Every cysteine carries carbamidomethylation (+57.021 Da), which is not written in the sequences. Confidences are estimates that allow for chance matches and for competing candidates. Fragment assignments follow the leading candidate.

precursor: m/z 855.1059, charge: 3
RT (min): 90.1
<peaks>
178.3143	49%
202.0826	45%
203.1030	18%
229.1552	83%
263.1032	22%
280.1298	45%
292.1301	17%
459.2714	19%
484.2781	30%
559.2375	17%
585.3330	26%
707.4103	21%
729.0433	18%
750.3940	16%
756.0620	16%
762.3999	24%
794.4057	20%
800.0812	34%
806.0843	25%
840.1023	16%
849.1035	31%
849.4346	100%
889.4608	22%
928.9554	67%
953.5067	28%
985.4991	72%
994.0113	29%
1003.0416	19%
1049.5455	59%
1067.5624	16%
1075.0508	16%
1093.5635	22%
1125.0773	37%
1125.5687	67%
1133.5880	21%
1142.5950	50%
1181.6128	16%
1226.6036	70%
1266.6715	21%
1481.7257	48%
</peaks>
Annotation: {"202.0826": "b2+", "263.1032": "y2-NH3+", "280.1298": "y2+", "559.2375": "b5+", "707.4103": "y6+", "849.1035": "precursor-H2O+++", "849.4346": "precursor-NH3+++", "889.4608": "y15++", "928.9554": "b16++", "953.5067": "y16++", "985.4991": "b17++", "1003.0416": "y17++", "1049.5455": "b18++", "1067.5624": "y18++", "1125.0773": "y19++", "1133.5880": "b20-H2O++", "1142.5950": "b20++", "1181.6128": "y20++"}
Putative peptide: SNLDEVKKEREGLENDLKSVNF
How sure: 0.90
Modifications: none | Molecular formula: C109H179N31O40 | Monoisotopic mass: 2562.2926 Da | Error: +1.3 ppm | Bond coverage: 10 of 21 | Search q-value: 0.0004 | Protein: Programmed cell death 6-interacting protein (PDCD6IP, Q8WUM4) | Protein positions: 557-578 | Species: Homo sapiens | Neutral mass: 2562.296 Da

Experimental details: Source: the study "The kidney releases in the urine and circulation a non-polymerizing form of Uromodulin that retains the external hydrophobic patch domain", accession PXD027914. The sample comes from Homo sapiens. Sample details: method: Orbitrap Fusion Lumos, chymotrypsin digest, EThcD. Digest: chymotrypsin. The fragments were produced by HCD.